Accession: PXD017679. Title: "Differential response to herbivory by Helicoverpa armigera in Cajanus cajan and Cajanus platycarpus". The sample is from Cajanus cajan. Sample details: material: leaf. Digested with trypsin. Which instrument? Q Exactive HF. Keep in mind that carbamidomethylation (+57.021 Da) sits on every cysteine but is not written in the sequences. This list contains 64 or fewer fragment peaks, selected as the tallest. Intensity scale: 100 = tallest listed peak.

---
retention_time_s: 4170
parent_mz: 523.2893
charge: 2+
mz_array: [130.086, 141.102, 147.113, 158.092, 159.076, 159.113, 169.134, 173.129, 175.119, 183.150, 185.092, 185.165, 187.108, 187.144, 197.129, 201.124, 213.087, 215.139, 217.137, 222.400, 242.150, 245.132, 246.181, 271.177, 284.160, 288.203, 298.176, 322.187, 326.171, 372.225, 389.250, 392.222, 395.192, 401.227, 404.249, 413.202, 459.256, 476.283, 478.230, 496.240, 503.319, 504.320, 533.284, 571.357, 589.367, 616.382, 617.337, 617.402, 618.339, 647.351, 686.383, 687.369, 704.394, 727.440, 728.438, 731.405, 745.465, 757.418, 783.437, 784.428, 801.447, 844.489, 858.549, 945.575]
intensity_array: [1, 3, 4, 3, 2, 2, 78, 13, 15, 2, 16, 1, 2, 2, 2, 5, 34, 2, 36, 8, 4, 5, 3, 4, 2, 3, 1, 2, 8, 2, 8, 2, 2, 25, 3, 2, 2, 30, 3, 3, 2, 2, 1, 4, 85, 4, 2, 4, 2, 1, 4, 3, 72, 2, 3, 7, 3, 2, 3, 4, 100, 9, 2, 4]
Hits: {"LMPDLSTIR": "99%"}
Formula: C45H80N12O14S
Calculated mass: 1044.5638 Da
Precursor mass error: +0.3 ppm
Bond coverage: 7 of 8
Protein's organism: Cajanus cajan
Fragment matches: {"y(1)-NH3": 158.092, "internal LS-CO": 173.129, "y(1)": 175.119, "internal PD-CO": 185.092, "internal TI-CO": 187.144, "internal TI-H2O": 197.129, "internal LS": 201.124, "internal PD": 213.087, "internal TI": 215.139, "a(2)": 217.137, "b(2)": 245.132, "y(2)-NH3": 271.177, "y(2)": 288.203, "internal PDL": 326.171, "y(3)-NH3": 372.225, "y(3)": 389.250, "y(7)-H2O++": 392.222, "y(7)++": 401.227, "internal PDLS": 413.202, "y(4)-NH3": 459.256, "y(4)": 476.283, "y(5)-H2O": 571.357, "y(5)": 589.367, "y(6)-H2O": 686.383, "y(6)-NH3": 687.369, "y(6)": 704.394, "y(7)-H2O": 783.437, "y(7)-NH3": 784.428, "y(7)": 801.447}